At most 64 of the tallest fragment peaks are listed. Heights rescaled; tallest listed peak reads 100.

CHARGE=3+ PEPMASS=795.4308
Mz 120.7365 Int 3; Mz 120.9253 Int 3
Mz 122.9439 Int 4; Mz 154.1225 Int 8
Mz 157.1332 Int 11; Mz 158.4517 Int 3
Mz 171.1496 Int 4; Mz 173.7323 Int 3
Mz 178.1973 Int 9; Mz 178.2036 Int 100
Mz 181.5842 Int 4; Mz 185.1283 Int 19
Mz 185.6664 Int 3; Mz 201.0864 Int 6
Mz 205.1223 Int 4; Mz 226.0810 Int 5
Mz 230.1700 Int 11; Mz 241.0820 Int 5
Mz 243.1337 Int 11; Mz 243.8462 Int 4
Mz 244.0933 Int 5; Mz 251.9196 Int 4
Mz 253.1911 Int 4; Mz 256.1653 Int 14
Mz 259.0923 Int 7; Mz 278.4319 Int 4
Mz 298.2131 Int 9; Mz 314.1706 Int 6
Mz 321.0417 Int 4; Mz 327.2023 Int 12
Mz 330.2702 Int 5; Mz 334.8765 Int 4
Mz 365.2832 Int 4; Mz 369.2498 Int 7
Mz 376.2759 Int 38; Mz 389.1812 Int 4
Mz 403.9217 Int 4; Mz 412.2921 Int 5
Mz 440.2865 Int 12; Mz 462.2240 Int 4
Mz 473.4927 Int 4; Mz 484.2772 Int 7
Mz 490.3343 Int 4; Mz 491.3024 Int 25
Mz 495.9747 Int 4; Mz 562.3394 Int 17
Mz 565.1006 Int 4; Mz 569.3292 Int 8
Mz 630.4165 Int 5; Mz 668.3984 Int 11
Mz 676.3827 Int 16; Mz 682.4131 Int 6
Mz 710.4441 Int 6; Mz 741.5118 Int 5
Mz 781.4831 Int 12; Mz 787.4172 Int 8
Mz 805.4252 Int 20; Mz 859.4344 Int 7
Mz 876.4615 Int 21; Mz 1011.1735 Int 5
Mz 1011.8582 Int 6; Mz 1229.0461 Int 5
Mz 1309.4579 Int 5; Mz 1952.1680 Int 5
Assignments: 157.1332 is a2+, 185.1283 is b2+, 230.1700 is cleaved tag, 256.1653 is AIA internal, 298.2131 is b3+, 314.1706 is ALE internal, 327.2023 is AIAA internal, 369.2498 is b4+, 376.2759 is y1+, 412.2921 is a5+, 440.2865 is b5+, 491.3024 is y2+, 562.3394 is y3+, 676.3827 is y4+, 682.4131 is b7+, 781.4831 is b8+, 787.4172 is y5-H2O+, 805.4252 is y5+, 859.4344 is y6-NH3+, 876.4615 is y6+
Leading candidate: IAIAALEVLEEENLAENADK[TMT6plex]
Reliability: near certain, 99%
Next best: nothing close
Chemical formula: C101[13C]4H175N24[15N]O37; Theoretical neutral mass: 2383.2685 Da; Mass error: +0.9 ppm; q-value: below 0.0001; From protein: Ornithine aminotransferase, mitochondrial (Oat, P29758); Measured neutral mass: 2383.271 Da; Residues the ladder does not order: I1-A2, L6-E7, L9-L14

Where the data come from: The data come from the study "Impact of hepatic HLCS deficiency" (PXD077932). Material from Mus musculus was analysed. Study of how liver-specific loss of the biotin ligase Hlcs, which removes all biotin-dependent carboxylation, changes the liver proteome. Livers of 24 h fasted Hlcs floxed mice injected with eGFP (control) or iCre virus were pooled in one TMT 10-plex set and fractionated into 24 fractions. Proteins were cut into peptides with trypsin. Fragmentation: HCD; instrument: Orbitrap Fusion Lumos.